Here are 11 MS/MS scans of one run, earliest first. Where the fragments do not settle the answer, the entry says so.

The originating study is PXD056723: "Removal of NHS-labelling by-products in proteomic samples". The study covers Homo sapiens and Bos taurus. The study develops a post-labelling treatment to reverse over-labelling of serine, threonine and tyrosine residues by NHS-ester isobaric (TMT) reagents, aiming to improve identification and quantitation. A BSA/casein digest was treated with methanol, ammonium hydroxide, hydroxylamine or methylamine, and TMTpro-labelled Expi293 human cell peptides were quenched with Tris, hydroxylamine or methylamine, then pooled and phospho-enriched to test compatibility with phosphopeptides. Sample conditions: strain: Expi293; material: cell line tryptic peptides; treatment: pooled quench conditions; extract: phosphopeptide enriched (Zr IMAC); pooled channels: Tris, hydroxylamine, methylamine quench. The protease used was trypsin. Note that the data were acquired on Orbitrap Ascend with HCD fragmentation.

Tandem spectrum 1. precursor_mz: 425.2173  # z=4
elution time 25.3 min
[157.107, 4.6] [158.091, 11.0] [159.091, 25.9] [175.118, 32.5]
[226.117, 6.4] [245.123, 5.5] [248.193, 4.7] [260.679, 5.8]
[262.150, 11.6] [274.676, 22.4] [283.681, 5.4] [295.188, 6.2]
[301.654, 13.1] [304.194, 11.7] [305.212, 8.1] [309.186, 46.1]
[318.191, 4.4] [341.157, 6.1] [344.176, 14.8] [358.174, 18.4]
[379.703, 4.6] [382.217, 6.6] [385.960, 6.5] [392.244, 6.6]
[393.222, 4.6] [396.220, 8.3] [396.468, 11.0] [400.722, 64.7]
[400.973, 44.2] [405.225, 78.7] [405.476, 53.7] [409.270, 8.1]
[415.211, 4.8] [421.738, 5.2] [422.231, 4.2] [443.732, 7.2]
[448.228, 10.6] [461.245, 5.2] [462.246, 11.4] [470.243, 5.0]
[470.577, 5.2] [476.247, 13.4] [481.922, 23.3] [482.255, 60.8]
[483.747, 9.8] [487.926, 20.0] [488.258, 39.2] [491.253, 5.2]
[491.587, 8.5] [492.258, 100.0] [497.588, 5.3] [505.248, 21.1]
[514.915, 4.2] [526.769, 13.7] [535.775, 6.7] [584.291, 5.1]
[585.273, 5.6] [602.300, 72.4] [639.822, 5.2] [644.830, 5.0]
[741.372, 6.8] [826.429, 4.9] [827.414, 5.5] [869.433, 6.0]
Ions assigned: 175.118 (y1); 262.150 (y2); 448.228 (y3); 505.248 (y4); 602.300 (y5); 301.654 (y5^2+); 379.703 (y6^2+); 443.732 (y7^2+); 492.258 (y8^2+); 392.244 (b1); 274.676 (b2^2+); 358.174 (b3^2+); 157.107 (y1-18); 158.091 (y1-17); 245.123 (y2-17); 584.291 (y5-18); 585.273 (y5-17); 741.372 (y6-17); 869.433 (y7-17); 483.747 (y8-17^2+); 526.769 (y9-98^2+); 309.186 (b3-98^2+); 421.738 (b5-98^2+); 400.722 (precursor-98^4+); 226.117 (internal PQ); 341.157 (internal PGW); 382.217 (internal PQR); 159.091 (imm W); 305.212 (cleaved tag); 400.973 (precursor-98^4+ isotope)
Interpretation: [TMTpro]-SRS[Phospho]PQRPGWSR 99%
Molecular formula: C63[13C]7H114N23[15N]2O22P; Calculated mass: 1696.8483 Da; Stretches of unproven order: none

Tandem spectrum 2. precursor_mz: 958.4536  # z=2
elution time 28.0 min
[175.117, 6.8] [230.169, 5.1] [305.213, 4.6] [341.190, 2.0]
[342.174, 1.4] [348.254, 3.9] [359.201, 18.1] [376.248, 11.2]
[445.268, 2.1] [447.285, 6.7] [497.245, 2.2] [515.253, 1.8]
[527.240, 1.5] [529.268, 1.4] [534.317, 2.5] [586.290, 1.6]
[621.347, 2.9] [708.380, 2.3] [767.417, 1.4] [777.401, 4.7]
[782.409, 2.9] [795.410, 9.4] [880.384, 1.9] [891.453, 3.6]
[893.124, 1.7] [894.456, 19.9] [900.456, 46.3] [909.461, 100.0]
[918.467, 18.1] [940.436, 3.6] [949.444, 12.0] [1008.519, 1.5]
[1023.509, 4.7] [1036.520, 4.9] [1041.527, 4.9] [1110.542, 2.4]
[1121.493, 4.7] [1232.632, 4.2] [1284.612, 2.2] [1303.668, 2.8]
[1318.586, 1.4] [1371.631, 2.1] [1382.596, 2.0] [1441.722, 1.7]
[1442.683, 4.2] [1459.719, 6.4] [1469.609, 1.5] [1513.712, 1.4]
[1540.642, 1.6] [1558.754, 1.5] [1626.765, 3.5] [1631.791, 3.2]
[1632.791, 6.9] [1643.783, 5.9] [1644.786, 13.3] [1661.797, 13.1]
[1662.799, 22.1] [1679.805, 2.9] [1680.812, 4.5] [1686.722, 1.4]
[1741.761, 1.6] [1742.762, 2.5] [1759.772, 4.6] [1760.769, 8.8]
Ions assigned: 175.117 (y1); 359.201 (y3); 880.384 (y8); 1121.493 (y11); 1469.609 (y15); 1540.642 (y16); 376.248 (b1); 447.285 (b2); 534.317 (b3); 621.347 (b4); 708.380 (b5); 795.410 (b6); 1036.520 (b9); 1232.632 (b11); 1303.668 (b12); 341.190 (y3-18); 342.174 (y3-17); 515.253 (y5-98); 586.290 (y6-98); 782.409 (y8-98); 1023.509 (y11-98); 1110.542 (y12-98); 1284.612 (y14-98); 1371.631 (y15-98); 1442.683 (y16-98); 777.401 (b6-18); 1459.719 (b14-98); 348.254 (a1); 767.417 (a6); 1008.519 (a9); 909.461 (precursor-98^2+); 949.444 (precursor-18^2+); 305.213 (cleaved tag)
Interpretation: [TMTpro]-AASSSSPGSPVASS[Phospho]PSR 90% / [TMTpro]-AASSSSPGSPVAS[Phospho]SPSR 5%
Molecular formula: C69[13C]7H128N21[15N]2O32P; Calculated mass: 1914.9009 Da; Organism: Homo sapiens; Stretches of unproven order: P7-S9, P10-V11, S13-S14, P15-S16

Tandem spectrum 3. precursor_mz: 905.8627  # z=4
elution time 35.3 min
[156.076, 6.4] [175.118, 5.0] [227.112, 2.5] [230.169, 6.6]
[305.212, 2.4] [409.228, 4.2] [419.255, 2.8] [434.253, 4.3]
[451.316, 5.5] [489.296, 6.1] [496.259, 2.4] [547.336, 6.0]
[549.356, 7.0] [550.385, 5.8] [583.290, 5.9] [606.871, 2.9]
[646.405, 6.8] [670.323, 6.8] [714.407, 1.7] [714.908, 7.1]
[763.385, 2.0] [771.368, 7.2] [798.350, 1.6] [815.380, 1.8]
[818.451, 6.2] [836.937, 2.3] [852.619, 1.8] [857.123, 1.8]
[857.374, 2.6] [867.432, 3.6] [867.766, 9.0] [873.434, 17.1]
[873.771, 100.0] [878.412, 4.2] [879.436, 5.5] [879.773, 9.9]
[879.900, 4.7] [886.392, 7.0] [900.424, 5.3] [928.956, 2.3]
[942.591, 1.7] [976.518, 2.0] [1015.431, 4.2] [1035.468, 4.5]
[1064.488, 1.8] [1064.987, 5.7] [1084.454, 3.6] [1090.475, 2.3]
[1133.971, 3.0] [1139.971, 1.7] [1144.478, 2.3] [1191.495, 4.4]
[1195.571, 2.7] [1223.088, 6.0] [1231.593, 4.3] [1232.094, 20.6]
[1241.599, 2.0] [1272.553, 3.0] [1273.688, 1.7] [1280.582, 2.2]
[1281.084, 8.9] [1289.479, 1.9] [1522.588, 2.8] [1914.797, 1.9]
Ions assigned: 175.118 (y1); 409.228 (y3); 496.259 (y4); 583.290 (y5); 670.323 (y6); 771.368 (y7); 886.392 (y8); 1015.431 (y9); 1144.478 (y10); 434.253 (b1); 547.336 (b2); 646.405 (b3); 818.451 (b5); 976.518 (b7); 815.380 (b13^2+); 879.900 (b14^2+); 305.212 (cleaved tag)
Interpretation: [TMTpro]-ELVGDTGSQEGDHEPS[Phospho]GS[Phospho]ETEEDTSSSPHR 55% / [TMTpro]-ELVGDTGSQEGDHEPSGS[Phospho]ET[Phospho]EEDTSSSPHR 25% / [TMTpro]-ELVGDTGSQEGDHEPS[Phospho]GSET[Phospho]EEDTSSSPHR 15%
Organism: Homo sapiens

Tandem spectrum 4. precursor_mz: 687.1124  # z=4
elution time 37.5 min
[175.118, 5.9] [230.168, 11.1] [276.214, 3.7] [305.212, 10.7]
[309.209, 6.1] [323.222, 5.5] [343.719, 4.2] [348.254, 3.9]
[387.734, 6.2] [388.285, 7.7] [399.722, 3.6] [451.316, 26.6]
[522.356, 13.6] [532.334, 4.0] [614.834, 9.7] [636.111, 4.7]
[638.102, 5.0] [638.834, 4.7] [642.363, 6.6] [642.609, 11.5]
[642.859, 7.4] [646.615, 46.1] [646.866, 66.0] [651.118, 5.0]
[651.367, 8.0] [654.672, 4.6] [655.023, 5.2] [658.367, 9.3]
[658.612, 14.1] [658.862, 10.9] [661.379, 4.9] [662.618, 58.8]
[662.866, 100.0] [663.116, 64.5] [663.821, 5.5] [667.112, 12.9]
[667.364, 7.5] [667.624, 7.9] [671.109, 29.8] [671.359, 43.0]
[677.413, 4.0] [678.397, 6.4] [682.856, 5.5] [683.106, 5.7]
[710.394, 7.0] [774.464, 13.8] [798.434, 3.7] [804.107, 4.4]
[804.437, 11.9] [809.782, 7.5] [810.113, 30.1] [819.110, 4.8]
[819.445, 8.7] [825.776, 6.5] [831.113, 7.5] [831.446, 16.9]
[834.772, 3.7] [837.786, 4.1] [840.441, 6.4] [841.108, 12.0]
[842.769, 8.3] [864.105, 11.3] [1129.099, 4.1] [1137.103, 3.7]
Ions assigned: 451.316 (y1); 677.413 (y3); 774.464 (y4); 387.734 (y4^2+); 710.394 (y9^2+); 654.672 (y14^3+); 309.209 (b2^2+); 663.821 (b8^2+); 678.397 (y9-64^2+); 343.719 (b3-98^2+); 614.834 (b8-98^2+); 662.618 (precursor-98^4+); 671.109 (precursor-64^4+); 682.856 (precursor-17^4+); 305.212 (cleaved tag); 662.866 (precursor-98^4+ isotope); 663.116 (precursor-98^4+ 2nd isotope); 671.359 (precursor-64^4+ isotope); 683.106 (precursor-17^4+ isotope)
Interpretation: [TMTpro]-RRS[Phospho]LGEQDQM[Oxidation]TLRPPEK[TMTpro] 90%
Molecular formula: C100[13C]14H196N31[15N]4O38PS; Calculated mass: 2744.4290 Da; Organism: Homo sapiens; Stretches of unproven order: R1-R2, L4-D8, Q9-R13, P15-E16

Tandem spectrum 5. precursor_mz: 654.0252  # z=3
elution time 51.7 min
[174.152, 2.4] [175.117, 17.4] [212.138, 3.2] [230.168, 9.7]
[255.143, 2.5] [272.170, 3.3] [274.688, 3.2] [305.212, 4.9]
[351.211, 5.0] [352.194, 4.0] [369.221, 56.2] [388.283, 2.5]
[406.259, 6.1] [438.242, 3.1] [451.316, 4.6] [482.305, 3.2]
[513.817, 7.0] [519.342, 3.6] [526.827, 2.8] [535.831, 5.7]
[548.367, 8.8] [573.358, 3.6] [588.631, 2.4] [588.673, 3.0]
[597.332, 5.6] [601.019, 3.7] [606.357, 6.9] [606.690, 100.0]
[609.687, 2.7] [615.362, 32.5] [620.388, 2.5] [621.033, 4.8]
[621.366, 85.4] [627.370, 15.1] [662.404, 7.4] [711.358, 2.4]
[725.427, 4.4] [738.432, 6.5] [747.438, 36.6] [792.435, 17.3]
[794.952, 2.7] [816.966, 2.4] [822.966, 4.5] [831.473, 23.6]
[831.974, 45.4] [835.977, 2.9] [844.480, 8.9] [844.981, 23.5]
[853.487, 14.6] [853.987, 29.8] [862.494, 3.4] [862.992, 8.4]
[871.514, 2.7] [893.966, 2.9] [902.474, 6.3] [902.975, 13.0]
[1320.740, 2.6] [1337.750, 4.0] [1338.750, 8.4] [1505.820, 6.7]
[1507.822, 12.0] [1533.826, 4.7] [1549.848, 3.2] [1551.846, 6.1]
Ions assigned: 175.117 (y1); 272.170 (y2); 369.221 (y3); 406.259 (b1); 519.342 (b2); 620.388 (b3); 792.435 (b5); 662.404 (b7^2+); 255.143 (y2-17); 351.211 (y3-18); 352.194 (y3-17); 438.242 (y4-98); 535.831 (y7-98^2+); 747.438 (b9-98^2+); 621.366 (precursor-98^3+); 305.212 (cleaved tag)
Interpretation: [TMTpro]-TLTGDVK[TMTpro]TS[Phospho]PPR 98%
Molecular formula: C70[13C]14H145N18[15N]4O28P; Calculated mass: 1959.0687 Da; Stretches of unproven order: G4-D5, V6-K7, T8-S9

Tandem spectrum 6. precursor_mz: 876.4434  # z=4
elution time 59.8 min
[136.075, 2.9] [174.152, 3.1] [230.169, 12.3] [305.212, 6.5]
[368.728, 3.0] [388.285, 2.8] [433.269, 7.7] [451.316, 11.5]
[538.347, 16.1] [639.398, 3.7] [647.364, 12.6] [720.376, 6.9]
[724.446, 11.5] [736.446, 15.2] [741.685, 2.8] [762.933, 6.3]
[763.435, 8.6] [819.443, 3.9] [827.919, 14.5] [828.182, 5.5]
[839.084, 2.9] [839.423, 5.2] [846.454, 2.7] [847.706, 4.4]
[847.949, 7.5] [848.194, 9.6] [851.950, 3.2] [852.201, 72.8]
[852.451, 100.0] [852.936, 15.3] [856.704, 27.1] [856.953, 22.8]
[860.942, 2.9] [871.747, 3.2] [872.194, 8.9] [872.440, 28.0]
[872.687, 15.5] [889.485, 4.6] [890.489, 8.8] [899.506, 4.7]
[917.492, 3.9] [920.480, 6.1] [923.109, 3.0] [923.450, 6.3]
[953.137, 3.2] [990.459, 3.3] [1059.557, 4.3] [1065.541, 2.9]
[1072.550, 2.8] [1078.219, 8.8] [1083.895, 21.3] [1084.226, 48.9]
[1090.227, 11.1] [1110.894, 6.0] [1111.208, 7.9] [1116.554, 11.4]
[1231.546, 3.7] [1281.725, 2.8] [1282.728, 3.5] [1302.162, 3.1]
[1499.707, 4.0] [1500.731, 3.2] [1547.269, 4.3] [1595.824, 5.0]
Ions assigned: 451.316 (y1); 639.398 (y3); 736.446 (y4); 368.728 (y4^2+); 899.506 (y5); 1281.725 (y9); 762.933 (y11^2+); 433.269 (b1); 647.364 (b3); 889.485 (b5); 923.109 (b21^3+); 1072.550 (b7-18); 827.919 (b12-98^2+); 851.950 (precursor-98^4+); 872.194 (precursor-17^4+); 136.075 (imm Y); 305.212 (cleaved tag); 763.435 (y11^2+ isotope); 872.440 (precursor-17^4+ isotope); 872.687 (precursor-17^4+ 2nd isotope); 923.450 (b21^3+ isotope); 1282.728 (y9 isotope)
Interpretation: [TMTpro]-QVDLESNPQNRS[Phospho]PESRPSVVYPSTK[TMTpro] 70% / [TMTpro]-QVDLES[Phospho]NPQNRSPESRPSVVYPSTK[TMTpro] 20%
Organism: Homo sapiens

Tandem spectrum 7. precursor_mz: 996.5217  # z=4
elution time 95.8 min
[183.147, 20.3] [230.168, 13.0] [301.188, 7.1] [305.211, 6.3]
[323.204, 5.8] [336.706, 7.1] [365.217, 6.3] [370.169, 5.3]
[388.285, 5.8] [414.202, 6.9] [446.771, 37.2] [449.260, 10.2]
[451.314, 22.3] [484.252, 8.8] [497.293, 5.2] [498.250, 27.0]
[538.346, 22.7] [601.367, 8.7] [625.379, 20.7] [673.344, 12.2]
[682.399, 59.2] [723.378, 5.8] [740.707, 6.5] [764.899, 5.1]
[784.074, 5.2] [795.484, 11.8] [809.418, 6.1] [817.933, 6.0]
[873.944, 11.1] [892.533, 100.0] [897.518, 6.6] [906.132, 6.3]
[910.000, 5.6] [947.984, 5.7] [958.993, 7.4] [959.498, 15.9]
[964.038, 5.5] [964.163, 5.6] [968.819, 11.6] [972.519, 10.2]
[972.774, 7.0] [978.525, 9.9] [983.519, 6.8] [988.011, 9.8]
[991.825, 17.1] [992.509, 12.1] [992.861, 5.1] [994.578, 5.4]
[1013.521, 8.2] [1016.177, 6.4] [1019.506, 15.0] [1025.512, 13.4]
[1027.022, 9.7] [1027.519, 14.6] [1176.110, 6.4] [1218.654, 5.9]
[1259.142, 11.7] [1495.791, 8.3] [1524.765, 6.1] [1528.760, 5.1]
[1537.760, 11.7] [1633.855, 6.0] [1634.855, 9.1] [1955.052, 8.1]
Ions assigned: 451.314 (y1); 538.346 (y2); 625.379 (y3); 682.399 (y4); 795.484 (y5); 892.533 (y6); 446.771 (y6^2+); 497.293 (y7^2+); 1633.855 (y14); 414.202 (b5^2+); 498.250 (b7^2+); 673.344 (b11^2+); 1027.022 (b18^2+); 784.074 (b21^3+); 601.367 (b3-98); 301.188 (b3-98^2+); 336.706 (b4-98^2+); 365.217 (b5-98^2+); 897.518 (b7-98); 449.260 (b7-98^2+); 1528.760 (b13-17); 1955.052 (b18-98); 1218.654 (b23-98^2+); 1259.142 (b23-17^2+); 1537.760 (b29-17^2+); 370.169 (internal PTGN); 305.211 (cleaved tag); 1027.519 (b18^2+ isotope); 1634.855 (y14 isotope)
Interpretation: [TMTpro]-RAS[Phospho]AGPAPGPVVTAEGLHPSLPSPTGNSTPLGSSK[TMTpro] 90%
Molecular formula: C158[13C]14H283N44[15N]4O57P; Calculated mass: 3982.0810 Da; Organism: Homo sapiens; Stretches of unproven order: R1-G5, P6-A7, P8-V11, V12-H18, P19-L21, P22-S28

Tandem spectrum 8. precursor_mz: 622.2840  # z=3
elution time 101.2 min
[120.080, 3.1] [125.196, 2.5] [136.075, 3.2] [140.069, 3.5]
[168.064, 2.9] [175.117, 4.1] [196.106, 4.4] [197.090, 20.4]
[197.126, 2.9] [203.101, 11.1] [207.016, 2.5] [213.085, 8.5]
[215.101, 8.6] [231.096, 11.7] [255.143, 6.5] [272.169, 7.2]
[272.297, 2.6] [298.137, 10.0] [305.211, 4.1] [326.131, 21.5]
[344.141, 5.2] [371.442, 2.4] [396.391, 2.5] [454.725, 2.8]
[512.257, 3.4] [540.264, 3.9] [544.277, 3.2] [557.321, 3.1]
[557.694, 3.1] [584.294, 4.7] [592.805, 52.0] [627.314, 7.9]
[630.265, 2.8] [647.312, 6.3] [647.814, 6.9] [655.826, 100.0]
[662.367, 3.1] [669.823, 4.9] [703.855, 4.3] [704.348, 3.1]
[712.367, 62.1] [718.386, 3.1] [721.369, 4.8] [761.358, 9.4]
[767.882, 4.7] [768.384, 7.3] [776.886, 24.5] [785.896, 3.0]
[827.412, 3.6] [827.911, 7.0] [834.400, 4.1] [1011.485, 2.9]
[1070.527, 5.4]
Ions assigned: 175.117 (y1); 272.169 (y2); 540.264 (y4); 834.400 (y6); 544.277 (y8^2+); 592.805 (y9^2+); 761.358 (y12^2+); 215.101 (b2); 344.141 (b3); 255.143 (y2-17); 1070.527 (y8-17); 584.294 (y9-17^2+); 627.314 (y10-98^2+); 655.826 (y11-98^2+); 712.367 (y12-98^2+); 776.886 (y13-98^2+); 827.412 (y14-98^2+); 197.090 (b2-18); 326.131 (b3-18); 203.101 (internal TE-28); 213.085 (internal TE-18); 231.096 (internal TE); 120.080 (imm F); 827.911 (y14-98^2+ isotope)
Interpretation: [Acetyl]-ATEIGS[Phospho]PPRFFHMPR 99%
Molecular formula: C81H122N23O24PS; Calculated mass: 1863.8491 Da; Stretches of unproven order: A1-T2, I4-S6, P8-R9, H12-M13

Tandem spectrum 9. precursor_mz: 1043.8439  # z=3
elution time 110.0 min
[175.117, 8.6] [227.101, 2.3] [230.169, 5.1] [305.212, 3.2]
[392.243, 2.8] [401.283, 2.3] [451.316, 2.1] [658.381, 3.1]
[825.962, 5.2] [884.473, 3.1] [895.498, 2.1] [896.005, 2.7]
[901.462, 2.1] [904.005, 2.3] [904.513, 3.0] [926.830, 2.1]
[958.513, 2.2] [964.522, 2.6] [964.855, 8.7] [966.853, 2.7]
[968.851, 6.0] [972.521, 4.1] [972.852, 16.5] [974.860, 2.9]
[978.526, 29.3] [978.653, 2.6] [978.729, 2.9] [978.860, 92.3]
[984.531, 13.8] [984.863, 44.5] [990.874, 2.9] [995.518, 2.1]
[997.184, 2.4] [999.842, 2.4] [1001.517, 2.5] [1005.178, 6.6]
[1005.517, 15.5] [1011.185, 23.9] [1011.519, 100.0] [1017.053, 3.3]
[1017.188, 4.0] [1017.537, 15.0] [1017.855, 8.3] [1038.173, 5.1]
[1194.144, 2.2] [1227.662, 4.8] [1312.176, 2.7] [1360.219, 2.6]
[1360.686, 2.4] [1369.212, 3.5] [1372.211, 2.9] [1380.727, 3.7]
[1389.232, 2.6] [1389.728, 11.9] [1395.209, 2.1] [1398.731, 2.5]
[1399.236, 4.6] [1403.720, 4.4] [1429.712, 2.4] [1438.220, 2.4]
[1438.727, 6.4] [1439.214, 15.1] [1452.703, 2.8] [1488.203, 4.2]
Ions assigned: 175.117 (y1); 401.283 (y3); 658.381 (y5); 884.473 (y7); 1227.662 (y10); 825.962 (y14^2+); 904.005 (y15^2+); 1017.053 (y17^2+); 392.243 (b1); 895.498 (y15-17^2+); 1011.185 (precursor-98^3+); 1038.173 (precursor-17^3+); 305.212 (cleaved tag); 896.005 (y15-17^2+ isotope); 904.513 (y15^2+ isotope)
Interpretation: [TMTpro]-SS[Phospho]SLGNS[Phospho]PERGPLRPFVPEQELLR 45% / [TMTpro]-SSS[Phospho]LGNS[Phospho]PERGPLRPFVPEQELLR 30% / [TMTpro]-S[Phospho]SSLGNS[Phospho]PERGPLRPFVPEQELLR 5% / [TMTpro]-SS[Phospho]S[Phospho]LGNSPERGPLRPFVPEQELLR 5%

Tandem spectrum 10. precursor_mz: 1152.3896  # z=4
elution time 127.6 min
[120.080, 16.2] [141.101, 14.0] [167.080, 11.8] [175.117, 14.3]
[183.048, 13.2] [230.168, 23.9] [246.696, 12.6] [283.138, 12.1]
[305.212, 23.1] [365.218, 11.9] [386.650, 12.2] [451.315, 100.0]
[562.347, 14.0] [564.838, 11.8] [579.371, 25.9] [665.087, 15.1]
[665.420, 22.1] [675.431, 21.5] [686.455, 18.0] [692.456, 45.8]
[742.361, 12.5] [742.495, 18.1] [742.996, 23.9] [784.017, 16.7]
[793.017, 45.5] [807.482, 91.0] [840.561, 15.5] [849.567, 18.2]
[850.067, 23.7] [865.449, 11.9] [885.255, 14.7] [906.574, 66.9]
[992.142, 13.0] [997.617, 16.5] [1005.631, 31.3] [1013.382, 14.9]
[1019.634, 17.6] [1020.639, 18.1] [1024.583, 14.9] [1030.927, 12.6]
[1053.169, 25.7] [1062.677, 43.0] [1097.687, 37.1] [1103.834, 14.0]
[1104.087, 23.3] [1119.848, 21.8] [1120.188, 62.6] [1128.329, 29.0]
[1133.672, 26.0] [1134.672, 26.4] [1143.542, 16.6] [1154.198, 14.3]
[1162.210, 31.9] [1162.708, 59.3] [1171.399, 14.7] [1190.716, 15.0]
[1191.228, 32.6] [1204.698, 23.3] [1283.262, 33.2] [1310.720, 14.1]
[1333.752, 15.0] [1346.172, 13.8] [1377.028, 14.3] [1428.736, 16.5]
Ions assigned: 451.315 (y1); 579.371 (y2); 692.456 (y3); 807.482 (y4); 1019.634 (y6); 1133.672 (y7); 1333.752 (y9); 742.495 (b8^2+); 793.017 (b9^2+); 849.567 (b10^2+); 906.574 (b11^2+); 1005.631 (b13^2+); 1097.687 (b15^2+); 1162.210 (b16^2+); 1190.716 (b17^2+); 562.347 (y2-17); 675.431 (y3-17); 784.017 (b9-18^2+); 840.561 (b10-18^2+); 1053.169 (b14-18^2+); 305.212 (cleaved tag); 742.996 (b8^2+ isotope); 850.067 (b10^2+ isotope); 1020.639 (y6 isotope); 1134.672 (y7 isotope); 1162.708 (b16^2+ isotope); 1191.228 (b17^2+ isotope)
Interpretation: [TMTpro]-RK[TMTpro]PVLPALTINPTIAEGPS[Phospho]PTSEGASEANLVDLQK[TMTpro] 50% / [TMTpro]-RK[TMTpro]PVLPALTINPTIAEGPSPTSEGAS[Phospho]EANLVDLQK[TMTpro] 20% / [TMTpro]-RK[TMTpro]PVLPALTINPTIAEGPSPTS[Phospho]EGASEANLVDLQK[TMTpro] 15% / [TMTpro]-RK[TMTpro]PVLPALTINPTIAEGPSPT[Phospho]SEGASEANLVDLQK[TMTpro] 5%
Organism: Homo sapiens

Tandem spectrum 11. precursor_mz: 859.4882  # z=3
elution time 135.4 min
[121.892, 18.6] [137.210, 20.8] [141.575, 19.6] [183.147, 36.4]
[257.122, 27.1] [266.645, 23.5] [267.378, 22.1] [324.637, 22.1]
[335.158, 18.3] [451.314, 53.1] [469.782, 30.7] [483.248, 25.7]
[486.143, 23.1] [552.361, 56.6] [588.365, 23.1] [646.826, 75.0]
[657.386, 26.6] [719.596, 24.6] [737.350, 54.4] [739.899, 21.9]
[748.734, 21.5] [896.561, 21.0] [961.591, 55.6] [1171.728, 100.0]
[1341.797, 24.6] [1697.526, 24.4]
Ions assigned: 451.314 (y1); 552.361 (y2); 961.591 (y6); 1171.728 (y8); 588.365 (b3); 657.386 (b4-98); 737.350 (b4-18); 257.122 (internal AQG)
Interpretation: [TMTpro]-SPVS[Phospho]PLAAQGIPLPAQLTK[TMTpro] 55% / [TMTpro]-S[Phospho]PVSPLAAQGIPLPAQLTK[TMTpro] 35%